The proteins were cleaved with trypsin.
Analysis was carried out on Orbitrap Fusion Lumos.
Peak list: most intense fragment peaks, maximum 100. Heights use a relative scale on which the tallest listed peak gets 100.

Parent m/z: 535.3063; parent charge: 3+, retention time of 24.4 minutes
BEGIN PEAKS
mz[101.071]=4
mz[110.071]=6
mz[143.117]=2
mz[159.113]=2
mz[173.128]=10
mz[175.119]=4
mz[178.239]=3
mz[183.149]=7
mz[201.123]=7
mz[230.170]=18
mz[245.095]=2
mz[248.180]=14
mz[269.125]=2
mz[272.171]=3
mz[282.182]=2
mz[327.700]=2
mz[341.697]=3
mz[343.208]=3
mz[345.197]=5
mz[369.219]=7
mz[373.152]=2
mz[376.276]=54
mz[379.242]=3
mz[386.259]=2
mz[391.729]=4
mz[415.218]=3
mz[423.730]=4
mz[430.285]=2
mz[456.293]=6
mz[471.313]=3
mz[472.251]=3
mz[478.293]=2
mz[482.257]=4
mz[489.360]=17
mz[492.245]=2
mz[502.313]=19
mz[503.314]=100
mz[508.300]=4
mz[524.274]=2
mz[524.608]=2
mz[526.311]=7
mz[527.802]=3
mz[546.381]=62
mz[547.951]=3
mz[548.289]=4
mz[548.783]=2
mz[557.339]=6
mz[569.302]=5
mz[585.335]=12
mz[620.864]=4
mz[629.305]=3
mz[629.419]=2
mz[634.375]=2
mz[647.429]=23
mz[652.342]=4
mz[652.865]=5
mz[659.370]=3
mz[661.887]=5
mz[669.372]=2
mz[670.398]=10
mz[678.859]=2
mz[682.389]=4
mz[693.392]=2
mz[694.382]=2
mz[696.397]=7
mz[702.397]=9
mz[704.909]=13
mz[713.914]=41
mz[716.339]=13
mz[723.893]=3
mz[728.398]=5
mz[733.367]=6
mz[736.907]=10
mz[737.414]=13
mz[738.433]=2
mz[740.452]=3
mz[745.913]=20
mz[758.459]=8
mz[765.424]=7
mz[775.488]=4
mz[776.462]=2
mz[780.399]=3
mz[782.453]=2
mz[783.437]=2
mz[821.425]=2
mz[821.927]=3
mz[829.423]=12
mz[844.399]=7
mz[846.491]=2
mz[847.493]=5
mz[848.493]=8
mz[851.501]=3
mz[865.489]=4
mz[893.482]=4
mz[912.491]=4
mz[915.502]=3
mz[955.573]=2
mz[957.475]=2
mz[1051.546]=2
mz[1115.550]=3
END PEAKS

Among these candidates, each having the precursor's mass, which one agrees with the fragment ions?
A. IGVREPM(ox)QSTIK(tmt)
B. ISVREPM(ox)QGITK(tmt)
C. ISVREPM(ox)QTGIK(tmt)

(C)
Per candidate, the matched b and y ions number 4 for A, 14 for B and 17 for C.

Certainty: 0.99
Ion assignments: 101.071 = immonium Q; 173.128 = a2; 201.123 = b2; 230.170 = intact tag; 282.182 = b3-H2O; 341.697 = b6²⁺; 343.208 = int. SVR; 373.152 = int. PM(ox)Q; 376.276 = y1; 379.242 = y5-H2O²⁺; 415.218 = b7²⁺; 456.293 = b4; 472.251 = int. SVRE; 489.360 = y2; 546.381 = y3; 557.339 = a5; 585.335 = b5; 620.864 = y9-CH4SO²⁺; 629.419 = y4-H2O; 647.429 = y4; 652.865 = y9²⁺; 670.398 = y10-CH4SO²⁺; 682.389 = b6; 693.392 = y10-H2O²⁺; 702.397 = y10²⁺; 713.914 = y11-CH4SO²⁺; 736.907 = y11-H2O²⁺; 737.414 = y11-H2O²⁺+i; 745.913 = y11²⁺; 758.459 = y5-NH3; 765.424 = b7-CH4SO; 775.488 = y5; 829.423 = b7; 893.482 = b8-CH4SO; 955.573 = y7-CH4SO; 957.475 = b8; 1051.546 = b10-CH4SO; 1115.550 = b10